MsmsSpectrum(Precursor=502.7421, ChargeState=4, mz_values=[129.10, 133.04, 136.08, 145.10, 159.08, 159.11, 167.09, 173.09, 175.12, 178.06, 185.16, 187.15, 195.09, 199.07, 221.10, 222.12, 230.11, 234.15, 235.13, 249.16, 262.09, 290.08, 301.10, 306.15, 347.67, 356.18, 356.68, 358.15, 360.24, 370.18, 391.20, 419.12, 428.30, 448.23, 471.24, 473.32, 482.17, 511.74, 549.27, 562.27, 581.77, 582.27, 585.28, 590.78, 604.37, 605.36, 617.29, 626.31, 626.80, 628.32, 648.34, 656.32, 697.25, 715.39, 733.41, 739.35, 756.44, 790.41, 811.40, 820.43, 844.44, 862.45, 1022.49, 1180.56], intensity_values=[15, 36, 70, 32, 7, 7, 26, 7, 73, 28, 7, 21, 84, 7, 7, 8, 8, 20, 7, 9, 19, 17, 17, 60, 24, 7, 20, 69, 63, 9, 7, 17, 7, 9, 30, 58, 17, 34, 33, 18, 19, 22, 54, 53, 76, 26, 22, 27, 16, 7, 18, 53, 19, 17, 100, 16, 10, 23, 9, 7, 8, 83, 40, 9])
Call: GHYLNATAGTC[Carbamidomethyl]EEMIK[Carbamidomethyl]R
Confidence: 45%
Alternatives: GHYLNATAGTC[Carbamidomethyl]EEMLK[Carbamidomethyl]R (45%)
I/L variants: identical fragment masses.
Peaks accounted for under the best match:
mz,ion
733.41,y5
195.09,b2
862.45,y6
604.37,y4
175.12,y1
136.08,immonium Y
358.15,b3
360.24,y2
473.32,y3
585.28,b5
656.32,b6
590.78,y9^2
1022.49,y7
133.04,immonium C(cam)
511.74,y7^2
145.10,internal AT-CO
471.24,b4
167.09,a2
617.29,y10-H2O^2
582.27,y9-NH3^2
581.77,y9-H2O^2
262.09,internal TC[Carbamidomethyl]
562.27,y8^2
419.12,internal C[Carbamidomethyl]EE
290.08,internal C[Carbamidomethyl]E
715.39,y5-H2O
739.35,b7-H2O
1180.56,y9
370.18,b7-H2O^2
844.44,y6-H2O
230.11,internal TAG
628.32,a6
391.20,internal YLN
173.09,internal AT
159.08,internal GT

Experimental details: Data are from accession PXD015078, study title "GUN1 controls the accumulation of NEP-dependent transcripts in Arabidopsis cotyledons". Organism of origin: Arabidopsis thaliana. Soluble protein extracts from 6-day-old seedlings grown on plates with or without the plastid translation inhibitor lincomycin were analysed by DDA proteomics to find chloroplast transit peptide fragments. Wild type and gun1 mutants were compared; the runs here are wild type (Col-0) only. Experimental condition: strain: Col-0; genotype: wild type; material: seedlings (cotyledons); treatment: none (no lincomycin); time: 6 days after sowing; extract: soluble protein fraction. The protein sample was treated with trypsin for digestion. Mass spectrometer: Q Exactive.